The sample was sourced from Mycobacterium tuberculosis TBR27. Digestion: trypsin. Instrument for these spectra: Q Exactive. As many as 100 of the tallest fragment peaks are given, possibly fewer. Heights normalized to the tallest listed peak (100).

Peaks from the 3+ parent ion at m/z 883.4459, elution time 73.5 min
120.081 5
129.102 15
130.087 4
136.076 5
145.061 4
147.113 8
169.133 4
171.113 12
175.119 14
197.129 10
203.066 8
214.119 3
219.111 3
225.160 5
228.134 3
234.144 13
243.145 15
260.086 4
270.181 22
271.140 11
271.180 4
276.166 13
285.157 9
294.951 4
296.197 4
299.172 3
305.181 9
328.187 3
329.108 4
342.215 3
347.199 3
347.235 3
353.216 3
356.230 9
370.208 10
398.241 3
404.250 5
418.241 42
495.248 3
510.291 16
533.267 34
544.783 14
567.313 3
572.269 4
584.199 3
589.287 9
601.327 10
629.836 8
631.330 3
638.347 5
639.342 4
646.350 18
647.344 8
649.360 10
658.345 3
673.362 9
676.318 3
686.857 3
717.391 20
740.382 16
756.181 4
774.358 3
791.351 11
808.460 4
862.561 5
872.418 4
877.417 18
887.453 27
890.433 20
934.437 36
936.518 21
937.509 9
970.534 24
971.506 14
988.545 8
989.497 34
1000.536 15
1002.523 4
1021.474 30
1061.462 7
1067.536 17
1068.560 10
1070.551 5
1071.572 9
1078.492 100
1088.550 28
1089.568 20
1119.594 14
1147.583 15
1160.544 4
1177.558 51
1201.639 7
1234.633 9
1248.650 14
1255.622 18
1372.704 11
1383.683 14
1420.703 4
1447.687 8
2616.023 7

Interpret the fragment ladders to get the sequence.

For precursor m/z 883.4459 and charge 3+: neutral mass 2647.316 Da.

Stepping through the y ions from the C-terminus, beginning from water plus a proton (19.018):
y1 175.119: +156.101 = R
y2 276.166: +101.047 = T
y3 347.199: +71.033 = A
y4 418.241: +71.042 = A
y5 533.267: +115.026 = D
y6 646.350: +113.083 = L/I
y7 717.391: +71.041 = A
y8 877.417: +160.026 = C(+57.02)
y9 934.437: +57.020 = G
y10 1021.474: +87.037 = S
y11 1078.492: +57.018 = G
y12 1177.558: +99.066 = V
y? 1447.687: +270.129 = tentatively N + R, order unknown
What is left from the last y ion to MH+: 1200.64 = a gap, not read here

b series, N-terminal end first, starting from the mass of a proton (1.007):
b2 171.113: +170.106 = tentatively A + V, or G + L/I, order unknown
b? 676.318: +505.205 = a gap, not read here
b? 791.351: +115.033 = D
b? 890.433: +99.082 = V
b? 989.497: +99.064 = V
b? 1088.550: +99.053 = V
b? 1201.639: +113.089 = L/I
b? 1372.704: +171.065 = tentatively G + N, order unknown

Across the two ladders, b 1372.704 to the complement of y 1177.558: 99.07 = V

Putting the steps together: <170.106><505.205>DVVVL<171.065>VVGSGC[Carbamidomethyl]ALDAATR. This is not a full sequence. Any L could be I.

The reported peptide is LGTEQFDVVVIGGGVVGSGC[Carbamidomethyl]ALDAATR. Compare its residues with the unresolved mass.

- LG: calculated 170.106, observed 170.106
- TEQF: calculated 505.217, observed 505.205
- GGG: calculated 171.064, observed 171.065
Peptide mass: 2647.328 Da (calculated).

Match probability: 99%
Fragment assignments:
120.081: imm F
145.061: internal GS
171.113: b2+
175.119: y1+
214.119: internal GGV
228.134: internal IGG
270.181: internal VIG
271.140: internal GGGV
271.180: internal VIG iso1
276.166: y2+
285.157: internal IGGG
347.199: y3+
418.241: y4+
533.267: y5+
589.287: y12++
646.350: y6+
647.344: y6+ iso1
676.318: b6+
717.391: y7+
791.351: b7+
872.418: b8-H2O+
877.417: y8+
890.433: b8+
934.437: y9+
989.497: b9+
1021.474: y10+
1061.462: y11-NH3+
1070.551: b10-H2O+
1078.492: y11+
1088.550: b10+
1089.568: b10+ iso1
1160.544: y12-NH3+
1177.558: y12+
1201.639: b11+
1372.704: b14+
1447.687: y16+